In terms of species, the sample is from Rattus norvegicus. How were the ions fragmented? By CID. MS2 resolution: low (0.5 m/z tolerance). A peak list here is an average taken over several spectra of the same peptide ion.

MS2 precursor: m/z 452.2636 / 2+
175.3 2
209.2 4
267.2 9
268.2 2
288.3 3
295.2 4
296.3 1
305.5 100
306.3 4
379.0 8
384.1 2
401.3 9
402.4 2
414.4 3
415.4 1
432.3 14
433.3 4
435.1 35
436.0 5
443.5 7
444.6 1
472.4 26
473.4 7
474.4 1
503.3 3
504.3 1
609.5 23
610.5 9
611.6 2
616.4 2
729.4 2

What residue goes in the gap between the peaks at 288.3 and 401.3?
Difference 113.0, in line with leucine or isoleucine (L/I) (residue mass 113.1).

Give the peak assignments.
a2 at 267.2; y2 at 288.3; b2 at 295.2; y5^2+ at 305.5; y6^2+ at 379.0; y3 at 401.3; y3 isotope at 402.4; b3-H2O at 414.4; b3-H2O isotope at 415.4; b3 at 432.3; b3 isotope at 433.3; parent-H2O^2+ at 443.5; y4 at 472.4; y4 isotope at 473.4; b4 at 503.3; b4 isotope at 504.3; y5 at 609.5; y5 isotope at 610.5; b5 at 616.4

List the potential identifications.
FFHAILR
Chance of being right: 99%
Other candidates: none